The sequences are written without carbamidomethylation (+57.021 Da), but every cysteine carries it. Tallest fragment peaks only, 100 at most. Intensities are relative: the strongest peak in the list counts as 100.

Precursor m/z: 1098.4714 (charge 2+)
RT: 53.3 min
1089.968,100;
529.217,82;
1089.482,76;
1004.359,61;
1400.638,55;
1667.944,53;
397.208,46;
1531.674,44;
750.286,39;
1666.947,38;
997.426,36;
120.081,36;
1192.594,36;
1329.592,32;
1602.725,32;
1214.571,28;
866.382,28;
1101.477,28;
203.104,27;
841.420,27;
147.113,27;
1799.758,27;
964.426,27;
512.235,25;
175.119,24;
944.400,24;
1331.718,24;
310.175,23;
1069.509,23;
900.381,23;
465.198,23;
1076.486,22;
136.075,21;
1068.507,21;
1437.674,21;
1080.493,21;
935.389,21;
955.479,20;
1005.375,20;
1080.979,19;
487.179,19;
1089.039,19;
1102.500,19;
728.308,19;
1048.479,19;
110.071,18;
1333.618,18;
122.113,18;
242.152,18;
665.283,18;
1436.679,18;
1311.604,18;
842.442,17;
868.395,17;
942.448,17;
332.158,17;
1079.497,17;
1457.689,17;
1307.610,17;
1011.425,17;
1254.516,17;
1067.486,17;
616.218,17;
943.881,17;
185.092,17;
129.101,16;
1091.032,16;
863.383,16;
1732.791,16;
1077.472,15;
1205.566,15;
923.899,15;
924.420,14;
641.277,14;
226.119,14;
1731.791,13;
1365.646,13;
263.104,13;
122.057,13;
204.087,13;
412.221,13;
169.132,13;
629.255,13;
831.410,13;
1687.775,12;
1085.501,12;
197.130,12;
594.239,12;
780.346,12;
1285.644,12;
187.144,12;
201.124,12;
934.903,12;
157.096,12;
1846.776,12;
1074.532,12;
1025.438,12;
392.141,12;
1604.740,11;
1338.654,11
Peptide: TTFDEAMADLHTLSEDSYK plus a sodium ion in place of a proton (+21.982 Da), site not determined
P(correct): 90%
Protein's organism: Bos taurus
Neutral mass: 2194.928 Da
Assigned peaks:
110.071 imm H
120.081 imm F
129.101 y1-H2O
136.075 imm Y
147.113 y1
185.092 b2-H2O
201.124 int LS
203.104 b2
263.104 int FD
310.175 y2
332.158 b3-H2O
397.208 y3
465.198 b4
512.235 y4
594.239 b5
641.277 y5
665.283 b6
728.308 y6
866.382 y15 2+
900.381 b16 2+
923.899 y16 2+
924.420 y8-H2O
934.903 b17-H2O 2+
942.448 y8
943.881 b17 2+
997.426 y17 2+
1004.359 b9
1025.438 b18 2+
1079.497 y9
1080.493 y9 iso1
1089.482 precursor-H2O 2+
1089.968 precursor-NH3 2+
1192.594 y10
1254.516 b11
1311.604 y11-H2O
1329.592 y11
1400.638 y12
1531.674 y13
1602.725 y14
1799.758 b16
1846.776 y16

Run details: The sample derives from Bos taurus. Recorded for this sample: strain: Holstein; material: rumen epithelium. The digest was prepared with trypsin. Instrument and fragmentation method: Q Exactive HF, HCD.